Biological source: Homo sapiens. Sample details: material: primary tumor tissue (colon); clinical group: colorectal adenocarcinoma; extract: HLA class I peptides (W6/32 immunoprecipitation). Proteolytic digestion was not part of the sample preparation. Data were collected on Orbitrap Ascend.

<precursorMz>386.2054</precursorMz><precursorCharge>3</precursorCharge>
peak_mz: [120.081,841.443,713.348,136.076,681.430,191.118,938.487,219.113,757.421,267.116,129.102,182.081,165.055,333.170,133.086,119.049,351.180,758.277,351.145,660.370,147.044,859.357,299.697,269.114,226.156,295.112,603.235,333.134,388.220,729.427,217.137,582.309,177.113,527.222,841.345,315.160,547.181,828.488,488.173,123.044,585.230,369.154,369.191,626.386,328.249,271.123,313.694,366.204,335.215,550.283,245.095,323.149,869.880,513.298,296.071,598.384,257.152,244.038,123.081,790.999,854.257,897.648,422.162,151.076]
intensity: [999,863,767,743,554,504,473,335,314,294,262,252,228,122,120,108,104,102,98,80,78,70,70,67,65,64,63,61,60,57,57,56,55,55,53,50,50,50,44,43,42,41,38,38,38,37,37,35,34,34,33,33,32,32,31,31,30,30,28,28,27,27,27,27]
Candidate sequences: {"AFPKMRLMY": "firm, 99%"}
Modifications: none
Theoretical neutral mass: 1155.5933 Da
Bond coverage: 6 of 8
Peak annotations: 182.081: y1, 582.309: y4, 713.348: y5, 841.443: y6, 938.487: y7, 219.113: b2, 366.204: b6²⁺, 295.112: y2-H2O, 191.118: a2, 226.156: int. PK, 513.298: int. PKMR, 757.421: int. PKMRLM, 120.081: imm. F, 136.076: imm. Y